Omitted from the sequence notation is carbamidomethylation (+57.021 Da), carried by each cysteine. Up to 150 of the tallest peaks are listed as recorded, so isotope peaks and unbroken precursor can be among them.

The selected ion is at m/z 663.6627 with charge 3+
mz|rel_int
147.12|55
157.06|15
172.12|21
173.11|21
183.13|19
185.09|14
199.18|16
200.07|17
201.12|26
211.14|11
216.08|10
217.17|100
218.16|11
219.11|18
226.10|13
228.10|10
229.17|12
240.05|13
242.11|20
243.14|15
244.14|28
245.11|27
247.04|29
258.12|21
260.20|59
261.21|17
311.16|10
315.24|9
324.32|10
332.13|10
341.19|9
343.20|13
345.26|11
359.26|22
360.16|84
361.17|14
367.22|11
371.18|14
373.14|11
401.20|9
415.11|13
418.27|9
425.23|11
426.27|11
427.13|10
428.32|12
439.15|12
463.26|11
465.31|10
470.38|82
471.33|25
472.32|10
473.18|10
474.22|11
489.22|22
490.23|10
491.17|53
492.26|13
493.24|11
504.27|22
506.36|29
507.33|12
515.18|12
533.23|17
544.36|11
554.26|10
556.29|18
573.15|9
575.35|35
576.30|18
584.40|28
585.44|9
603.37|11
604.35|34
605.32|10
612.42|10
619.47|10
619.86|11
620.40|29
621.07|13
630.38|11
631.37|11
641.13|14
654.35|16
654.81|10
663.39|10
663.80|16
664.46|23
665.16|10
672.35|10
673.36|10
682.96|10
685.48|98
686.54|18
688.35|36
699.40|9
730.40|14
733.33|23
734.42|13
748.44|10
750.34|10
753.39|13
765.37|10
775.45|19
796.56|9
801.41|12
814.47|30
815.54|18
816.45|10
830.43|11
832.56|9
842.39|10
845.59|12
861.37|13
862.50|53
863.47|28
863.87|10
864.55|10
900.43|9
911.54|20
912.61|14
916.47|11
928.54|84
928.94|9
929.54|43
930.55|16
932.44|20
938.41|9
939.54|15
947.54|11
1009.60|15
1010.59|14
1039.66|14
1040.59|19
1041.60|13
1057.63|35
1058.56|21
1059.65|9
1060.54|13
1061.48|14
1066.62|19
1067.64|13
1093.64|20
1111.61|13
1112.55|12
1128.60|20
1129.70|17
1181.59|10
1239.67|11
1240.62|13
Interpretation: MIDMLEQAENETNPILK - 99%
Modified residues: none; Elemental formula: C84H141N21O30S2; Precursor mass error: +3.4 ppm; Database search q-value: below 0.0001; Observed mass: 1987.966 Da; Stretches of unproven order: M1-D3, P14-I15
Identified fragments: y1 = 147.12, y2 = 260.20, y4 = 470.38, y5 = 584.40, y6 = 685.48, y7 = 814.47, y8 = 928.54, y9 = 1057.63, y10 = 1128.60, b3 = 360.16, b4 = 491.17, b5 = 604.35, b6 = 733.33, b7 = 861.37, b8 = 932.44, b9 = 1061.48, b4-H2O = 473.18, a2 = 217.17, a3 = 332.13, b3 iso1 = 361.17, y4 iso1 = 471.33, b4 iso1 = 492.26, y5 iso1 = 585.44, b5 iso1 = 605.32, y6 iso1 = 686.54, b6 iso1 = 734.42, y9 iso1 = 1058.56, y10 iso1 = 1129.70

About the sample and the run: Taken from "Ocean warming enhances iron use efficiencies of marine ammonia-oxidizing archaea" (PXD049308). The sample analysed here came from Nitrosopumilus maritimus SCM1. Experimental condition: strain: SCM1; material: whole cells; medium: trace metal clean medium with 1 mM ammonia. Cleaved with trypsin. What were the spectra measured on? Orbitrap Fusion. MS2 resolution: low (0.5 m/z tolerance).